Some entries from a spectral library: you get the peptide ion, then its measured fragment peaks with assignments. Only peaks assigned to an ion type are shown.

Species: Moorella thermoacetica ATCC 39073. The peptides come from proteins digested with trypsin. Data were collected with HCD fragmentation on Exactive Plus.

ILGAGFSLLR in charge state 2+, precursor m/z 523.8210
m/z: 86.097 | intensity: 1000 | annotation: imm L/I; m/z: 101.071 | intensity: 33 | annotation: internal-GA-CO; m/z: 112.088 | intensity: 16 | annotation: imm R-NH3; m/z: 120.081 | intensity: 133 | annotation: imm F; m/z: 129.066 | intensity: 24 | annotation: internal-GA
m/z: 143.118 | intensity: 34 | annotation: internal-LG-CO; m/z: 158.093 | intensity: 22 | annotation: y_1-NH3; m/z: 171.113 | intensity: 26 | annotation: internal-LG; m/z: 173.129 | intensity: 16 | annotation: internal-SL-CO; m/z: 175.119 | intensity: 149 | annotation: y_1
m/z: 199.180 | intensity: 261 | annotation: a_2; m/z: 201.123 | intensity: 43 | annotation: internal-SL; m/z: 227.176 | intensity: 79 | annotation: b_2; m/z: 242.149 | intensity: 16 | annotation: internal-LGA; m/z: 271.176 | intensity: 17 | annotation: y_2-NH3
m/z: 284.196 | intensity: 42 | annotation: b_3; m/z: 288.202 | intensity: 15 | annotation: y_2; m/z: 471.296 | intensity: 16 | annotation: y_4-NH3; m/z: 628.343 | intensity: 49 | annotation: b_7-H2O; m/z: 692.410 | intensity: 61 | annotation: y_6
m/z: 763.441 | intensity: 26 | annotation: y_7; m/z: 803.429 | intensity: 19 | annotation: y_8-NH3; m/z: 820.466 | intensity: 312 | annotation: y_8; m/z: 933.543 | intensity: 54 | annotation: y_9
Confidence: 0.99

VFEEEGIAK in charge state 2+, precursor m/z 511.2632
m/z: 72.082 | intensity: 1000 | annotation: imm V; m/z: 84.045 | intensity: 112 | annotation: imm E-H2O; m/z: 84.081 | intensity: 629 | annotation: imm K-NH3; m/z: 86.097 | intensity: 583 | annotation: imm L/I; m/z: 101.108 | intensity: 30 | annotation: imm K
m/z: 102.055 | intensity: 58 | annotation: imm E; m/z: 120.081 | intensity: 930 | annotation: imm F; m/z: 129.103 | intensity: 541 | annotation: y_1-H2O; m/z: 130.086 | intensity: 109 | annotation: y_1-NH3; m/z: 147.113 | intensity: 177 | annotation: y_1
m/z: 187.071 | intensity: 37 | annotation: internal-EG; m/z: 200.139 | intensity: 31 | annotation: y_2-H2O; m/z: 218.150 | intensity: 175 | annotation: y_2; m/z: 219.149 | intensity: 824 | annotation: a_2; m/z: 241.082 | intensity: 65 | annotation: internal-EE-H2O
m/z: 247.144 | intensity: 203 | annotation: b_2; m/z: 249.123 | intensity: 96 | annotation: internal-FE-CO; m/z: 259.092 | intensity: 43 | annotation: internal-EE; m/z: 277.118 | intensity: 89 | annotation: internal-FE; m/z: 331.235 | intensity: 32 | annotation: y_3
m/z: 388.255 | intensity: 127 | annotation: y_4; m/z: 445.158 | intensity: 43 | annotation: internal-EEEG; m/z: 517.299 | intensity: 106 | annotation: y_5; m/z: 628.329 | intensity: 40 | annotation: y_6-H2O; m/z: 646.341 | intensity: 189 | annotation: y_6
m/z: 757.372 | intensity: 103 | annotation: y_7-H2O; m/z: 775.383 | intensity: 397 | annotation: y_7; m/z: 922.451 | intensity: 183 | annotation: y_8
Confidence: 0.99

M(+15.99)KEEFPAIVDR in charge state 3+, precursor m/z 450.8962
m/z: 102.055 | intensity: 110 | annotation: imm E; m/z: 104.053 | intensity: 71 | annotation: imm M; m/z: 112.087 | intensity: 73 | annotation: imm R-NH3; m/z: 120.081 | intensity: 1000 | annotation: imm F; m/z: 158.092 | intensity: 94 | annotation: y_1-NH3
m/z: 175.119 | intensity: 768 | annotation: y_1; m/z: 273.118 | intensity: 81 | annotation: y_2-NH3; m/z: 276.137 | intensity: 62 | annotation: b_2; m/z: 284.197 | intensity: 88 | annotation: internal-AIV; m/z: 290.145 | intensity: 110 | annotation: y_2
m/z: 335.698 | intensity: 183 | annotation: y_6++; m/z: 389.214 | intensity: 362 | annotation: y_3; m/z: 502.298 | intensity: 530 | annotation: y_4; m/z: 534.221 | intensity: 75 | annotation: b_4; m/z: 573.335 | intensity: 449 | annotation: y_5
m/z: 670.388 | intensity: 214 | annotation: y_6; m/z: 681.290 | intensity: 192 | annotation: b_5
Confidence: 0.99

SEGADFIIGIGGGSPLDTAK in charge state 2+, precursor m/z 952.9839
m/z: 143.118 | intensity: 74 | annotation: internal-IG-CO; m/z: 147.113 | intensity: 116 | annotation: y_1; m/z: 171.113 | intensity: 73 | annotation: internal-IG; m/z: 200.139 | intensity: 114 | annotation: y_2-H2O; m/z: 201.123 | intensity: 97 | annotation: y_2-NH3
m/z: 217.082 | intensity: 142 | annotation: b_2; m/z: 228.134 | intensity: 68 | annotation: internal-GIG; m/z: 229.118 | intensity: 67 | annotation: internal-LD; m/z: 235.107 | intensity: 86 | annotation: internal-DF-CO; m/z: 244.093 | intensity: 78 | annotation: internal-GAD
m/z: 263.103 | intensity: 75 | annotation: internal-DF; m/z: 274.102 | intensity: 119 | annotation: b_3; m/z: 285.157 | intensity: 102 | annotation: internal-GIGG; m/z: 319.198 | intensity: 145 | annotation: y_3; m/z: 326.172 | intensity: 140 | annotation: internal-PLD
m/z: 376.188 | intensity: 78 | annotation: internal-DFI; m/z: 391.161 | intensity: 77 | annotation: internal-GADF; m/z: 434.224 | intensity: 137 | annotation: y_4; m/z: 442.156 | intensity: 250 | annotation: b_5-H2O; m/z: 460.168 | intensity: 168 | annotation: b_5
m/z: 589.224 | intensity: 304 | annotation: b_6-H2O; m/z: 607.237 | intensity: 180 | annotation: b_6; m/z: 644.362 | intensity: 421 | annotation: y_6; m/z: 692.324 | intensity: 99 | annotation: a_7; m/z: 702.307 | intensity: 181 | annotation: b_7-H2O
m/z: 720.317 | intensity: 172 | annotation: b_7; m/z: 731.393 | intensity: 93 | annotation: y_7; m/z: 788.409 | intensity: 120 | annotation: y_8; m/z: 833.396 | intensity: 72 | annotation: b_8; m/z: 845.434 | intensity: 249 | annotation: y_9
m/z: 872.414 | intensity: 80 | annotation: b_9-H2O; m/z: 890.423 | intensity: 90 | annotation: b_9; m/z: 902.458 | intensity: 961 | annotation: y_10; m/z: 1015.543 | intensity: 219 | annotation: y_11; m/z: 1054.549 | intensity: 78 | annotation: y_12-H2O
m/z: 1072.564 | intensity: 1000 | annotation: y_12; m/z: 1167.634 | intensity: 73 | annotation: y_13-H2O; m/z: 1185.648 | intensity: 716 | annotation: y_13; m/z: 1298.734 | intensity: 165 | annotation: y_14
Confidence: 0.99